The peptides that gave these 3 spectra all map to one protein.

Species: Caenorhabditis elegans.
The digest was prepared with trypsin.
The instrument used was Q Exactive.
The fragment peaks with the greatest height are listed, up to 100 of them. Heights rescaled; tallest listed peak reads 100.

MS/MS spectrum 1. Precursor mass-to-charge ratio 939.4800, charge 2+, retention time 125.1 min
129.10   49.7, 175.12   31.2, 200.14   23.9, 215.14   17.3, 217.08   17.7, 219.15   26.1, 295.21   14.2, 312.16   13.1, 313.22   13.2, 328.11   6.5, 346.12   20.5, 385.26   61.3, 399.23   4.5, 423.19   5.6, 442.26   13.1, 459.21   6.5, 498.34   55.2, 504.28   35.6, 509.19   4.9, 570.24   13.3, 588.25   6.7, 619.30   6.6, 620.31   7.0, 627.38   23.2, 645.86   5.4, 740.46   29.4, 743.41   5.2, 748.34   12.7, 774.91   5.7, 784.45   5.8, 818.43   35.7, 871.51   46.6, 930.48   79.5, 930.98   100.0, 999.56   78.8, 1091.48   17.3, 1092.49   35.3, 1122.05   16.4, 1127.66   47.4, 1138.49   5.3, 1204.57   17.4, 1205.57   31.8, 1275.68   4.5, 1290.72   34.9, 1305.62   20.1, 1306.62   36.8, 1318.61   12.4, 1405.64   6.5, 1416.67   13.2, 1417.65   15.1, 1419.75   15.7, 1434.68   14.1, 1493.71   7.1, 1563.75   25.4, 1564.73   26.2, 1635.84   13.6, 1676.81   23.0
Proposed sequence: ELSEEYKQMLELPLR - good
Fragment assignments: 175.12 y1 | 215.14 a2 | 217.08 int(SE) | 312.16 b3-H2O | 328.11 int(SEE-H2O) | 346.12 int(SEE) | 385.26 y3 | 459.21 b4 | 498.34 y4 | 509.19 int(SEEY) | 570.24 b5-H2O | 588.25 b5 | 627.38 y5 | 645.86 y10²⁺ | 740.46 y6 | 774.91 y12²⁺ | 818.43 y13²⁺ | 871.51 y7 | 930.48 parent-H2O²⁺ | 930.98 parent-NH3²⁺ | 999.56 y8 | 1127.66 y9 | 1138.49 b9 | 1290.72 y10 | 1419.75 y11 | 1493.71 b12 | 1635.84 y13
Apparently also in the isolation window: AKLEQTLDDLEDSLER (2+), giving 200.14 b2 | 313.22 b3 | 442.26 b4 | 504.28 y4 | 619.30 y5 | 748.34 y6 | 784.45 b7 | 1091.48 y9 | 1204.57 y10 | 1305.62 y11

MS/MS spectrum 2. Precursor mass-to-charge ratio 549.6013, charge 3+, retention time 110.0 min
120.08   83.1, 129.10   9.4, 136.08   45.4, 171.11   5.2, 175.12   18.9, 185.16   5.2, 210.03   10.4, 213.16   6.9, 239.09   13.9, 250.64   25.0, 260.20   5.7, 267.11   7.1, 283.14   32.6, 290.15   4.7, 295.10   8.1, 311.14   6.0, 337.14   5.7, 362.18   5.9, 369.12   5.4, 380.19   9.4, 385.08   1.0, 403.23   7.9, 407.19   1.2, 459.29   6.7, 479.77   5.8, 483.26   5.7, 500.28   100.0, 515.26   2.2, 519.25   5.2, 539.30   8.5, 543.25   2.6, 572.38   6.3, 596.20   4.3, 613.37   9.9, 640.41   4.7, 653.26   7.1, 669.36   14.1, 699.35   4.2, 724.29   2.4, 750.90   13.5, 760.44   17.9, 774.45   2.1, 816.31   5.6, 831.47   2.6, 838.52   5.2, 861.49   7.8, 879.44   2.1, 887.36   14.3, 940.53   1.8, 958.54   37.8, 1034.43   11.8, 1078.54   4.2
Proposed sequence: YKDMDYAFLPIDR - firm
Fragment assignments: 120.08 imm(F) | 136.08 imm(Y) | 175.12 y1 | 250.64 y4²⁺ | 290.15 y2 | 403.23 y3 | 407.19 b3 | 483.26 y4-NH3 | 500.28 y4 | 613.37 y5 | 653.26 b5 | 760.44 y6 | 831.47 y7 | 887.36 b7 | 1034.43 b8
Apparently also in the isolation window: FYLEHPSAMLAQLK (3+), giving 260.20 y2 | 311.14 b2 | 459.29 y4 | 572.38 y5 | 774.45 y7 | 861.49 y8 | 958.54 y9

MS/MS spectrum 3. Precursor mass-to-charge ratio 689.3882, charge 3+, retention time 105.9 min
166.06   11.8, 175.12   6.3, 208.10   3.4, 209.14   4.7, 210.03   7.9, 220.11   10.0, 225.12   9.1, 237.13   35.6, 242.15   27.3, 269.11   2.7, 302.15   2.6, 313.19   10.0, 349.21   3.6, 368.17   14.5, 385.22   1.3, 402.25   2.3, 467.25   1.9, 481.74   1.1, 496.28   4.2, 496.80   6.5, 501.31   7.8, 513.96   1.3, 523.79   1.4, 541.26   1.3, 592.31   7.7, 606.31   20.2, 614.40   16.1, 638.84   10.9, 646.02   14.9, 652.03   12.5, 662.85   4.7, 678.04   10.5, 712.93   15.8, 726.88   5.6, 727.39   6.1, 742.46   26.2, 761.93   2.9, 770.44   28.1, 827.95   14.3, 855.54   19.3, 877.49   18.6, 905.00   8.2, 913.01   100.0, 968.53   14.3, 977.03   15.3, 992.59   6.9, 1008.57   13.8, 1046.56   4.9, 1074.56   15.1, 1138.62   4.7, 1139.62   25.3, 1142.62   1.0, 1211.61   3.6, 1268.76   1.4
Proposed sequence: IQAVDDRYIHLQLVNIR - firm
Fragment assignments: 175.12 y1 | 225.12 b2-NH3 | 242.15 b2 | 313.19 b3 | 385.22 y3-NH3 | 402.25 y3 | 496.80 y8²⁺ | 501.31 y4 | 606.31 b10²⁺ | 614.40 y5 | 662.85 b11²⁺ | 712.93 y11²⁺ | 726.88 b12²⁺ | 742.46 y6 | 761.93 y12-NH3²⁺ | 770.44 y12²⁺ | 827.95 y13²⁺ | 855.54 y7 | 877.49 y14²⁺ | 913.01 y15²⁺ | 968.53 y16-NH3²⁺ | 977.03 y16²⁺ | 992.59 y8 | 1046.56 a9 | 1074.56 b9 | 1211.61 b10
Apparently also in the isolation window: VHMVAIDIFTTK (2+), giving 237.13 b2 | 349.21 y3 | 368.17 b3 | 496.28 y4 | 1138.62 y10

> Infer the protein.
Vitellogenin-2 (vit-2, P05690).